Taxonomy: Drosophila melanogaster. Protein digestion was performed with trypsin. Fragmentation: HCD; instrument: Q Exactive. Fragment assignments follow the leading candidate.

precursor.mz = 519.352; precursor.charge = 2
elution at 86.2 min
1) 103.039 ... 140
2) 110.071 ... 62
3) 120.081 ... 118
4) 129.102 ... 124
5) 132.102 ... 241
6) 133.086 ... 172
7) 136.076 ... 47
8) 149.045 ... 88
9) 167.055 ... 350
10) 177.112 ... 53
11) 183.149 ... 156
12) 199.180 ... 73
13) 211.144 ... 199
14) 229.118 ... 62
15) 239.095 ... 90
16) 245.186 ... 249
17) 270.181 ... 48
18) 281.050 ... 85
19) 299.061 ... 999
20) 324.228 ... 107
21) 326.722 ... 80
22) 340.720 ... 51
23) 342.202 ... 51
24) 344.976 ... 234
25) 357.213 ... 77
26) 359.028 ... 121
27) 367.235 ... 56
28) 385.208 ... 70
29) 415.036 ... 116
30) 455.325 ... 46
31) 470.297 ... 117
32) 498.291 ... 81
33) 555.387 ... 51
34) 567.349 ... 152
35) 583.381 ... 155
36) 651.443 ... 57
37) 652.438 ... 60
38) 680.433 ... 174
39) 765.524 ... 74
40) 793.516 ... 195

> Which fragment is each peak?
132.102	y1
245.186	y2
455.325	y4
357.213	b3
470.297	b4
583.381	b5
680.433	b6
340.720	b6++
793.516	b7
555.387	a5
652.438	a6
765.524	a7
324.228	int(LLP)
342.202	int(DLL)

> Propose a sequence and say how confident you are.
1) IKDLLPILI | secure

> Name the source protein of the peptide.
LD09503p (CG4877, Q95RV6), residues 884 to 892; the same sequence is also encoded elsewhere (other genes: 3).

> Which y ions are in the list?
y1, y2 and y4.

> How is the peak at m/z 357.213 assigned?
Peak at m/z 357.213, assigned b3: the first 3 residues (IKD), charge 1+.

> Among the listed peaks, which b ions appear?
b3, b4, b5, b6 and b7.